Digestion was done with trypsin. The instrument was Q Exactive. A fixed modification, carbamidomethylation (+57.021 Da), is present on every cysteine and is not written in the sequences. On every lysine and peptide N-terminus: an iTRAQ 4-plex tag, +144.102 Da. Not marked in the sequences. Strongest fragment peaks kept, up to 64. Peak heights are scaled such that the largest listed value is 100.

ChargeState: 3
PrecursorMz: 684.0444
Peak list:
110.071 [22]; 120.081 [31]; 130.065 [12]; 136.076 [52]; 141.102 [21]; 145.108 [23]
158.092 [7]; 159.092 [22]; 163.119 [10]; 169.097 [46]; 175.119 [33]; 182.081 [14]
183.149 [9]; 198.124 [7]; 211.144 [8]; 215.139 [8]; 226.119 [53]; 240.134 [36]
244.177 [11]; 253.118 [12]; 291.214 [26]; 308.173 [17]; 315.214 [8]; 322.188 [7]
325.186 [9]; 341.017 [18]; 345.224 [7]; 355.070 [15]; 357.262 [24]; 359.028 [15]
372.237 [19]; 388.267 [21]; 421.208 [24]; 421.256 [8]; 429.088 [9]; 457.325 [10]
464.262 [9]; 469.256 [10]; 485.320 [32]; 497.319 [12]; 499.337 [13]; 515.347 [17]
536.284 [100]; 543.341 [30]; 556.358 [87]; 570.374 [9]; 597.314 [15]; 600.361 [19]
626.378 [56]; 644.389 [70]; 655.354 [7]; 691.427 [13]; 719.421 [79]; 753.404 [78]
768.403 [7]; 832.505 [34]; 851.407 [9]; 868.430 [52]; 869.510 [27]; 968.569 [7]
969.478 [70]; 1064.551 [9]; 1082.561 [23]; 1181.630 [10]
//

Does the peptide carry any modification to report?
Yes (deamidation on N10).

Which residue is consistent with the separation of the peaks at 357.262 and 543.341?
Delta = 186.079; match: tryptophan (W) (residue mass 186.079).

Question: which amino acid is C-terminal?
Arginine [R].

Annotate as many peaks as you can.
* 175.12 = y1+
* 322.19 = y2+
* 469.26 = y3+
* 597.31 = y4+
* 753.40 = y6+
* 868.43 = y7+
* 969.48 = y8+
* 1082.56 = y9+
* 1181.63 = y10+
* 655.35 = y11++
* 244.18 = b1+
* 357.26 = b2+
* 543.34 = b3+
* 644.39 = b4+
* 968.57 = b7+
* 158.09 = y1-NH3+
* 851.41 = y7-NH3+
* 1064.55 = y9-H2O+
* 626.38 = b4-H2O+
* 515.35 = a3+
* 325.19 = internal PQV
* 120.08 = Imm-F
* 159.09 = Imm-W
* 145.11 = cleaved tag

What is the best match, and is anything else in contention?
VLWTPQVLTN(deam)GVQFFR, 0.99